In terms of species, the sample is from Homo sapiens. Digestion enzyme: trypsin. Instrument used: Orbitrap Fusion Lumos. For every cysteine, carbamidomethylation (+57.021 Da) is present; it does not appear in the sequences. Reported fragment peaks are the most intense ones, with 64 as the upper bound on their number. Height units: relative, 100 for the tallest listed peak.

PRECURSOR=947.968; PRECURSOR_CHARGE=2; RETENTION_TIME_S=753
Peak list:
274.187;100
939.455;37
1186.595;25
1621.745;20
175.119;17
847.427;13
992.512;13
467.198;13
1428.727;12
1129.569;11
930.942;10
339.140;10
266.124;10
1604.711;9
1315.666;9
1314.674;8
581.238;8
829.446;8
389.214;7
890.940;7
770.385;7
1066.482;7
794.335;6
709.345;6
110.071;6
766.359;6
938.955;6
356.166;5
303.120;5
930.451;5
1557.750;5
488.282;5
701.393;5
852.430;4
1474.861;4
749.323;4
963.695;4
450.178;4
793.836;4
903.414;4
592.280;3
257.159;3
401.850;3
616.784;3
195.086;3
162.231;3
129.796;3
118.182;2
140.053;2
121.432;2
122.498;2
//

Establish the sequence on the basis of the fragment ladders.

The neutral mass calculated from the precursor m/z 947.968 and charge 2+ is 1893.921 Da.

y ladder from the C-terminus, baseline water + proton = 19.018:
y1 175.119: +156.101 = R
y2 274.187: +99.068 = V
y3 389.214: +115.027 = D
y4 488.282: +99.068 = V
y6 701.393: +213.111 = maybe G + R, or N + V; order not shown
y7 829.446: +128.053 = Q
y8 992.512: +163.066 = Y
y9 1129.569: +137.057 = H
y10 1186.595: +57.026 = G
y11 1314.674: +128.079 = K
y12 1428.727: +114.053 = N
What is left from the last y ion to MH+: 466.20 = an unassigned stretch

b series, read from the N-terminus, starting from a proton (1.007):
b? 339.140: +338.133 = an unassigned stretch
b? 467.198: +128.058 = Q
b? 581.238: +114.040 = N
b? 709.345: +128.107 = K
b? 766.359: +57.014 = G
b? 903.414: +137.055 = H
b? 1066.482: +163.068 = Y
b? 1621.745: +555.263 = an unassigned stretch
Difference between MH+ less water and the last b ion: 255.17 = maybe R + V; order not shown

From these steps alone: [338.133 Da]QNKGHYQ[213.111 Da]VDVR.

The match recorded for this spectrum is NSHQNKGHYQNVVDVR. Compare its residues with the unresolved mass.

338.133 Da is NSH, whose residues add up to 338.134.
213.111 Da is NV, whose residues add up to 213.111.
Peptide mass: 1893.919 Da (calculated).

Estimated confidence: firm
Annotation:
m/z 274.187: y2
m/z 939.455: p-NH3++
m/z 1186.595: y10
m/z 1621.745: b14
m/z 175.119: y1
m/z 847.427: y14++
m/z 992.512: y8
m/z 467.198: b4
m/z 1428.727: y12
m/z 1129.569: y9
m/z 339.140: b3
m/z 266.124: internal HQ
m/z 1604.711: b14-NH3
m/z 1315.666: y11 isotope
m/z 1314.674: y11
m/z 581.238: b5
m/z 829.446: y7
m/z 389.214: y3
m/z 890.940: y15++
m/z 770.385: y13-NH3++
m/z 1066.482: b9
m/z 709.345: b6
m/z 110.071: imm(H)
m/z 766.359: b7
m/z 938.955: p-H2O++
m/z 488.282: y4
m/z 701.393: y6
m/z 749.323: b7-NH3
m/z 450.178: b4-NH3
m/z 903.414: b8
m/z 257.159: y2-NH3
m/z 195.086: internal GH